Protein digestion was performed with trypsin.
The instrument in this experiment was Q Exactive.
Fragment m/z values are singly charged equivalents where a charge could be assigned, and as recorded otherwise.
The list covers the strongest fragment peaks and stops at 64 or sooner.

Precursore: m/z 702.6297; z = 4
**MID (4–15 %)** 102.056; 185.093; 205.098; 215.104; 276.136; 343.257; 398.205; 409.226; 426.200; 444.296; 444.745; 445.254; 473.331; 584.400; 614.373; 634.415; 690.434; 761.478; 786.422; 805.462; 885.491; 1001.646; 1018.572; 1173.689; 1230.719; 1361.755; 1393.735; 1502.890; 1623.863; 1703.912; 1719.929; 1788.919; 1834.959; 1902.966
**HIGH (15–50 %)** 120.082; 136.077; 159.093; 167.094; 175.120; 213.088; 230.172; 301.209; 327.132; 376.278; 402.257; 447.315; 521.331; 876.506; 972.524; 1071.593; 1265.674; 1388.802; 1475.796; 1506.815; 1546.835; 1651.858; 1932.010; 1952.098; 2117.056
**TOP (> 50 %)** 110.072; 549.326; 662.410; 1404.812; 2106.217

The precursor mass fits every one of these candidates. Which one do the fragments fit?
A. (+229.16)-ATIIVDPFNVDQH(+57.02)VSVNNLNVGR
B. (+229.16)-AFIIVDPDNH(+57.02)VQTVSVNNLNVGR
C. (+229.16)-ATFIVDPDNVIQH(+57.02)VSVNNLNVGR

Answer: C, (+229.16)-ATFIVDPDNVIQH(+57.02)VSVNNLNVGR.

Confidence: fairly high
Marked peaks:
y1 175.120
y4 445.254
y7 786.422
y8 885.491
y9 972.524
y10 1071.593
y11 1265.674
y12 1393.735
y13 1506.815
y15 1719.929
y16 1834.959
y17 1932.010
b1 301.209
b2 402.257
b3 549.326
b4 662.410
b5 761.478
b6 876.506
a3 521.331
a4 634.415
internal DP-CO 185.093
internal DP 213.088
internal VD 215.104
internal PDN 327.132
internal PDNV 426.200
H immonium 110.072
F immonium 120.082
intact tag 230.172